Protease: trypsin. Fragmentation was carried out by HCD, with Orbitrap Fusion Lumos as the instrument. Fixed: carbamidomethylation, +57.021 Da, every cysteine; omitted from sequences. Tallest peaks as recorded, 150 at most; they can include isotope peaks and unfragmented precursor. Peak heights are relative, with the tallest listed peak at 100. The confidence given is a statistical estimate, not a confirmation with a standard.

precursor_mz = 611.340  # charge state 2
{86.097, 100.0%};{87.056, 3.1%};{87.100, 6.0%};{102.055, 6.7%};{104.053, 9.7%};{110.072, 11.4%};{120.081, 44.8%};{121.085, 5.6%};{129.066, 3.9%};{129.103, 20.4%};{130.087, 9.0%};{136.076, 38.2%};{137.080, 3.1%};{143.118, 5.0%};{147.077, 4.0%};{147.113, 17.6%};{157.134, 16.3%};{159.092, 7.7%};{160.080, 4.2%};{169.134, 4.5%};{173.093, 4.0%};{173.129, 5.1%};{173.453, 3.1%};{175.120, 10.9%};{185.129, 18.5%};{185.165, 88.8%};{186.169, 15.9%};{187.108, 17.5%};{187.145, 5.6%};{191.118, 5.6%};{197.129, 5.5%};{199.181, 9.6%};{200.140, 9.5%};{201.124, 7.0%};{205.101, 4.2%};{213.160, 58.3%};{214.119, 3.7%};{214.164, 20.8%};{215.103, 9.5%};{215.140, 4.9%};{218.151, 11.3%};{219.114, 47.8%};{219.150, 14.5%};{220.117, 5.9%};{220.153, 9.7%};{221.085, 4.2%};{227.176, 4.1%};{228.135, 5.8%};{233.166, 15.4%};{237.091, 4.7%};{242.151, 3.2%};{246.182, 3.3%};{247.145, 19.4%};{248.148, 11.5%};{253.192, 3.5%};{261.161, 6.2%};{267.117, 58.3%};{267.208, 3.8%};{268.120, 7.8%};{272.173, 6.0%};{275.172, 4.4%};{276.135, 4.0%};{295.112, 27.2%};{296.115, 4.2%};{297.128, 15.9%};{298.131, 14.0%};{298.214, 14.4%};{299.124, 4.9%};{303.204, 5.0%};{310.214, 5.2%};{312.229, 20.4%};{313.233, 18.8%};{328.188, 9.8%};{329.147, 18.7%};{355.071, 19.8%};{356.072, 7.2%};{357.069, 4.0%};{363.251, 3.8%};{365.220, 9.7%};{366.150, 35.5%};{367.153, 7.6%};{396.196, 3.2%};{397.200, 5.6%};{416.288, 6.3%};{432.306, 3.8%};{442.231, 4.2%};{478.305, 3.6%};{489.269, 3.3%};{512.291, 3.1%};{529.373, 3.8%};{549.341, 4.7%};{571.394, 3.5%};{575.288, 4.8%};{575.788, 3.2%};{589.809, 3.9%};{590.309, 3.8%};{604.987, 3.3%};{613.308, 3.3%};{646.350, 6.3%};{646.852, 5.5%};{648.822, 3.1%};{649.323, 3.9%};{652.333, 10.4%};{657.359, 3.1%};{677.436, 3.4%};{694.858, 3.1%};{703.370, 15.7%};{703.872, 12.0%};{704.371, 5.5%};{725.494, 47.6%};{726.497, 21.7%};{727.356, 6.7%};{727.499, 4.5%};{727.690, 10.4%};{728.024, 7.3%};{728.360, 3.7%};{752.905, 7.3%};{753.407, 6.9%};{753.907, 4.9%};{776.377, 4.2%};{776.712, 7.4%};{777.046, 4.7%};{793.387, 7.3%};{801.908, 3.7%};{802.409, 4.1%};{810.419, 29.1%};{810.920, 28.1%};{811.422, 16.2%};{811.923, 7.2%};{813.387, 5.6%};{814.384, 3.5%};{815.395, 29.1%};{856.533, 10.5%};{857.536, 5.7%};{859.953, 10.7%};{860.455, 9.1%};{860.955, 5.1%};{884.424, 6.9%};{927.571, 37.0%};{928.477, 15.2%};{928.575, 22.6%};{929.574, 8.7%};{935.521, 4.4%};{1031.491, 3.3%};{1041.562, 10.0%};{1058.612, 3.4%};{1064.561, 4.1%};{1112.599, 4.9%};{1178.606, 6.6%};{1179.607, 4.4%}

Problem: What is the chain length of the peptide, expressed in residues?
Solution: It contains 11 residues.

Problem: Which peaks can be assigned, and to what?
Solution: 147.113 (y1), 246.182 (y2), 303.204 (y3), 416.288 (y4), 529.373 (y5), 725.494 (y7), 363.251 (y7^2+), 856.533 (y8), 927.571 (y9), 1058.612 (y10), 295.112 (b2), 366.150 (b3), 129.103 (y1-H2O), 130.087 (y1-NH3), 267.117 (a2), 310.214 (int PVI), 86.097 (L/I immonium), 104.053 (M immonium), 136.076 (Y immonium), 87.100 (L/I immonium isotope), 137.080 (Y immonium isotope), 268.120 (a2 isotope), 296.115 (b2 isotope), 367.153 (b3 isotope), 726.497 (y7 isotope), 727.499 (y7 2nd isotope), 857.536 (y8 isotope), 928.575 (y9 isotope), 929.574 (y9 2nd isotope)

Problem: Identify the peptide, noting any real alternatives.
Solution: YMAMPVIIGVK
Estimated confidence: 0.99
Likely interfering peptide: IVDVNLNEEEKALFAK (3+), giving 213.160 (b2), 218.151 (y2), 328.188 (b3), 365.220 (y3), 478.305 (y4), 549.341 (y5), 677.436 (y6), 935.521 (y8), 1064.561 (y9), 1178.606 (y10)